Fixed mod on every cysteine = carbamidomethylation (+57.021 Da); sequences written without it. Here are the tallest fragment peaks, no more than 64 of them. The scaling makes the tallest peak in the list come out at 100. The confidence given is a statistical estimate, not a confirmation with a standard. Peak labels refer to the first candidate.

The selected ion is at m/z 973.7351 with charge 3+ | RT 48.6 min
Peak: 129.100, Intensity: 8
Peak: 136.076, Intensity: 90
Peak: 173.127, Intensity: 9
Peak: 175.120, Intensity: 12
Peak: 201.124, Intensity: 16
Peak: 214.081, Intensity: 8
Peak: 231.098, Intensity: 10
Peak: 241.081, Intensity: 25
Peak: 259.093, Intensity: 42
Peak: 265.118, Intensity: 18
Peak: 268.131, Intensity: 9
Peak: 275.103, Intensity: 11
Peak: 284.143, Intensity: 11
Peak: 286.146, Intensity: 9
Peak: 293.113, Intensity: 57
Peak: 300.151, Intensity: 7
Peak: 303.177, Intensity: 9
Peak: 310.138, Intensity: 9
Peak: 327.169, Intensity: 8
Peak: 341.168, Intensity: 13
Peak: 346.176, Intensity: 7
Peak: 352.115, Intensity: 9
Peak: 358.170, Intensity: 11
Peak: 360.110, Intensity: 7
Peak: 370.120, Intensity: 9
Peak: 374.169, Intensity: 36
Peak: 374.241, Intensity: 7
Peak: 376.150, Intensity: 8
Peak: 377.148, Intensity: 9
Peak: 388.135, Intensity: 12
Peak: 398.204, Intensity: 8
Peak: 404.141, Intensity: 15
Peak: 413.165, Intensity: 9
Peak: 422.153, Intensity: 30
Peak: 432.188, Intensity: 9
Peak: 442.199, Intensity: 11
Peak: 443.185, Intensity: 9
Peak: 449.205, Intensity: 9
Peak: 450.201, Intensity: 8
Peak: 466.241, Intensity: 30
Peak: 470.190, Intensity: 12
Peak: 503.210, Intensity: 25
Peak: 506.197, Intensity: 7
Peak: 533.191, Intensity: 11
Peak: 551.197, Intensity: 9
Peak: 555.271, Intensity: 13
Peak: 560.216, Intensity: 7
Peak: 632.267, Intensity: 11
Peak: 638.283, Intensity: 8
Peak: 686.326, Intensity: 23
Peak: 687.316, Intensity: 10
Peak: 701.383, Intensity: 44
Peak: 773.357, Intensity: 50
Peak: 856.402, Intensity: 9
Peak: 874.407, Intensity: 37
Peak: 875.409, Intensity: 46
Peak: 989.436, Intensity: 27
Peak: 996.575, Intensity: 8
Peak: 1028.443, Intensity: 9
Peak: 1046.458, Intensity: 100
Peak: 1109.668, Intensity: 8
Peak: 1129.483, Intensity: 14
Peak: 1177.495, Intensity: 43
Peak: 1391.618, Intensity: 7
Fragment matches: 1046.458 = y9, 136.076 = immonium Y, 293.113 = int(YE), 773.357 = y6, 259.093 = int(EE), 874.407 = y7, 374.169 = b3, 422.153 = int(YEE), 466.241 = y3, 989.436 = y8, 503.210 = b4, 241.081 = int(EE-H2O), 686.326 = y5, 265.118 = int(YE-CO), 201.124 = int(SL), 388.135 = int(EEE), 175.120 = y1, 275.103 = int(YE-H2O), 632.267 = b5, 231.098 = int(EE-CO), 303.177 = y2, 856.402 = y7-H2O, 286.146 = y2-NH3, 173.127 = int(SL-CO), 551.197 = int(YEEE), 1028.443 = y9-H2O, 346.176 = a3
Call: [-17.0265]-QVYEEEYGSSLEDDVM[+15.9949]GDTSGYYQR
Match confidence: strong
Close rivals: none close
Mods: cyclisation to pyroglutamate on the N-terminus and oxidation on M16
Molecular formula: C124H175N29O51S
Calculated monoisotopic mass: 2918.1712 Da
Error: +4.2 ppm
Matched intensity: 62%
Backbone bonds with an ion: 11 of 24
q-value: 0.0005
Source protein: Annexin (ANXA5, G1TED6)
Position in protein: 127-151
Observed mass: 2918.183 Da
Residues whose order the peaks leave open: Q1-Y3, E6-M16, G21-Y22

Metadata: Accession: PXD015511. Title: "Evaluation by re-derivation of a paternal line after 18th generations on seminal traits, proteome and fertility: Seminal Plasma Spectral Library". The sample is from Oryctolagus cuniculus. The study asks whether 18 generations of selection for daily weight gain in a paternal rabbit line changed semen traits, the seminal plasma and sperm proteome, and fertility, by comparing two groups re-derived from vitrified embryos. These runs form a spectral library: a pool of seminal plasma from both groups, split into gel slices and run in data-dependent mode to support later SWATH quantification. The protease here was trypsin. The mass spectrometer was TripleTOF 5600.